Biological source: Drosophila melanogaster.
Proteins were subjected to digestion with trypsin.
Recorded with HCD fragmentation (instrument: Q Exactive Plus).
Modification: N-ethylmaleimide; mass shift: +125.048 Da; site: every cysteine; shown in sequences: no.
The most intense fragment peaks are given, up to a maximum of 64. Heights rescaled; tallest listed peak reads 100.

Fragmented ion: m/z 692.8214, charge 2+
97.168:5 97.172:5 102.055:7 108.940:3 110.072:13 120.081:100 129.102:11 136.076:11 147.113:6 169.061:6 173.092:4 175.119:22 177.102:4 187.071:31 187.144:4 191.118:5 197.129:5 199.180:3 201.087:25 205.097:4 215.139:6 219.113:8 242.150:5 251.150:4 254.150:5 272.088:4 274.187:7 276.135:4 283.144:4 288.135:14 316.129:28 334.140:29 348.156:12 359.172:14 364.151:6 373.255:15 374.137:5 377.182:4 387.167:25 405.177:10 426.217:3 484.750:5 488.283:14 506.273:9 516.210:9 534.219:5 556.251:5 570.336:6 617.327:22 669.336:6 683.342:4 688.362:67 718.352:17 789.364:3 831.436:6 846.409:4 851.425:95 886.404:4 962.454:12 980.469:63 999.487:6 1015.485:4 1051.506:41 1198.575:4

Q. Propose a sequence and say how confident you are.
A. EGFAEYAEDVVR (confidence 0.99)

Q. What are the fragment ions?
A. 102.055 [a1] | 120.081 [Imm-F] | 136.076 [Imm-Y] | 169.061 [b2-18] | 173.092 [int AE-28] | 175.119 [y1] | 177.102 [int GF-28] | 187.071 [b2] | 191.118 [int FA-28] | 201.087 [int AE] | 205.097 [int GF] | 219.113 [int FA] | 274.187 [y2] | 276.135 [int GFA] | 316.129 [b3-18] | 334.140 [b3] | 348.156 [int FAE] | 364.151 [int AEY] | 373.255 [y3] | 377.182 [a4] | 387.167 [b4-18] | 405.177 [b4] | 426.217 [y7^2+] | 488.283 [y4] | 516.210 [b5-18] | 534.219 [b5] | 617.327 [y5] | 688.362 [y6] | 851.425 [y7] | 962.454 [y8-18] | 980.469 [y8] | 1051.506 [y9] | 1198.575 [y10]

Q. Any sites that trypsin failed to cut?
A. None were missed.

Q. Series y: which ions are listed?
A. y1, y2, y3, y4, y5, y6, y7, y8, y9 and y10.

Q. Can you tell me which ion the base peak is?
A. The peak at m/z 120.081 is assigned to Imm-F, which represents the immonium ion of phenylalanine.